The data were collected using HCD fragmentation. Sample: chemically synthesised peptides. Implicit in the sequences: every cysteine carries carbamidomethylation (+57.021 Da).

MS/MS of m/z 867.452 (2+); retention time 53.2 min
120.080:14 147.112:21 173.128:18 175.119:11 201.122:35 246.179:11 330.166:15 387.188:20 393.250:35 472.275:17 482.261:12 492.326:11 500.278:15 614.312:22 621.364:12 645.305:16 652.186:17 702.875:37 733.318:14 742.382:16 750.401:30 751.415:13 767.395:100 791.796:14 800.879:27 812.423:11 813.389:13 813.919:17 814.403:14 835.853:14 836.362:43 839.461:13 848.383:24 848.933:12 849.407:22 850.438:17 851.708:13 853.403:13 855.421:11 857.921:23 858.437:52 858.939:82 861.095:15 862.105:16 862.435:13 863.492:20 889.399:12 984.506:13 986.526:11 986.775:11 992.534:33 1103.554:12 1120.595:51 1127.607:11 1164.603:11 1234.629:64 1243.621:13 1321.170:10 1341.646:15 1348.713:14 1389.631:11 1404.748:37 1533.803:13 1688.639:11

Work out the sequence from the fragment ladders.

Precursor at m/z 867.452 and 2+, hence neutral mass 1732.889 Da.

Start at 19.018 (water plus a proton) and follow the y series from the C-terminus:
y1 147.112: +128.094 = K
y2 246.179: +99.067 = V
y3 393.250: +147.071 = F
y4 492.326: +99.076 = V
y5 621.364: +129.038 = E
y6 750.401: +129.037 = E
y7 863.492: +113.091 = L/I
y8 992.534: +129.042 = E
y9 1120.595: +128.061 = Q
y10 1234.629: +114.034 = N
y12 1404.748: +170.119 = maybe A + V, or G + L/I; order not shown
y13 1533.803: +129.055 = E
From: last y ion; to: whole peptide (MH+); difference: 200.09 = maybe A + E; order not shown

b series from the N-terminal end, starting value H+ (1.007):
b2 201.122: +200.115 = maybe L/I + S, or T + V; order not shown
b3 330.166: +129.044 = E
b4 387.188: +57.022 = G
b5 500.278: +113.090 = L/I
b6 614.312: +114.034 = N
b7 742.382: +128.070 = Q
b9 984.506: +242.124 = maybe E + L/I, or K + N; order not shown
b ion 1341.646: +357.140 = a gap, left open
Going from the last b ion to the whole peptide (MH+ minus water): 374.24 = a gap, left open

These singly charged ions give only part of the sequence: <gap 200.115>EGLNQELEEVFVK. L = Leu or Ile.

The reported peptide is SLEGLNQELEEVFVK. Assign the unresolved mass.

200.115 = SL (calculated 200.116)
Whole peptide: calculated 1732.888 Da, measured 1732.889.

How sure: secure
Peak assignments:
| m/z | ion |
|---|---|
| 767.395 | y_13^2 |
| 858.939 | parent-NH3^2 |
| 1234.629 | y_10 |
| 858.437 | parent-H2O^2 |
| 1120.595 | y_9 |
| 702.875 | y_12^2 |
| 1404.748 | y_12 |
| 393.250 | y_3 |
| 201.122 | b_2 |
| 992.534 | y_8 |
| 750.401 | y_6 |
| 614.312 | b_6 |
| 147.112 | y_1 |
| 387.188 | b_4 |
| 863.492 | y_7 |
| 173.128 | a_2 |
| 472.275 | a_5 |
| 742.382 | b_7 |
| 330.166 | b_3 |
| 500.278 | b_5 |
| 1341.646 | b_12 |
| 120.080 | Imm-F |
| 853.403 | b_8-H2O |
| 984.506 | b_9 |
| 1533.803 | y_13 |
| 482.261 | b_5-H2O |
| 621.364 | y_5 |
| 1103.554 | y_9-NH3 |
| 246.179 | y_2 |
| 492.326 | y_4 |